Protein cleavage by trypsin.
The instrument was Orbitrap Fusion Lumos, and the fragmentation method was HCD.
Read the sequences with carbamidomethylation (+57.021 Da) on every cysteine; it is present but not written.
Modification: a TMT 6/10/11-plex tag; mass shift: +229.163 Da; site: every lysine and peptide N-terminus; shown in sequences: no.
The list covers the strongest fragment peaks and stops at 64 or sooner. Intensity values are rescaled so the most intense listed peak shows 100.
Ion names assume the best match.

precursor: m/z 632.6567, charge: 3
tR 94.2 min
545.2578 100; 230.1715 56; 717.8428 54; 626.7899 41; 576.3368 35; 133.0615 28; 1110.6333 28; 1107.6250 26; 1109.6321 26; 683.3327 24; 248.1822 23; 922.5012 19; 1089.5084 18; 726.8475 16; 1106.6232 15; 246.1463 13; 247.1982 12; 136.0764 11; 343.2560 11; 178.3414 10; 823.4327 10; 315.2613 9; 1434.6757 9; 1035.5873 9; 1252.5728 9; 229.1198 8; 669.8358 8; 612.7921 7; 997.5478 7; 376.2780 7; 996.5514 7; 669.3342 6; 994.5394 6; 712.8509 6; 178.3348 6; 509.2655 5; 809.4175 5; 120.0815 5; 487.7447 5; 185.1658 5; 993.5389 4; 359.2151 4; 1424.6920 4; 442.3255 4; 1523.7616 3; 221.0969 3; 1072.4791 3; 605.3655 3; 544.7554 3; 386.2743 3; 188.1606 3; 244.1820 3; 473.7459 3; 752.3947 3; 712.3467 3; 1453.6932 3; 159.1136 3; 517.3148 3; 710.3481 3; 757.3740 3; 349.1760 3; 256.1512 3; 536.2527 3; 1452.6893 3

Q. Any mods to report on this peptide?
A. No reportable modification.

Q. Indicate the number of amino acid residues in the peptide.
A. 14 amino acid residues.

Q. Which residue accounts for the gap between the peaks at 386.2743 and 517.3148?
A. The residue matching the gap of 131.0405 is methionine (M), residue mass 131.0405.

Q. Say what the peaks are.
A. 545.2578 b7^2; 230.1715 intact tag; 717.8428 b10-H2O^2; 626.7899 b8^2; 133.0615 y1; 683.3327 b9^2; 922.5012 y8; 1089.5084 b7; 726.8475 b10^2; 246.1463 y2; 136.0764 Imm-Y; 1434.6757 b10-H2O; 1252.5728 b8; 229.1198 y2-NH3; 487.7447 b6^2; 1424.6920 a10; 1072.4791 b7-NH3; 386.2743 b1; 1453.6932 b10 13C; 517.3148 b2; 757.3740 b4-NH3; 536.2527 b7-H2O^2; 1452.6893 b10

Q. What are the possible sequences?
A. RMPCAEDYLSVVLN
Match confidence: firm, 99%
Next best: none close

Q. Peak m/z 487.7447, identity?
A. m/z 487.7447 is identified as b6^2, representing the first 6 residues (RMPCAE), charge 2+.

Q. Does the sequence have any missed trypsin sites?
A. n = 1; after R1.

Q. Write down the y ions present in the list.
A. y1, y2 and y8.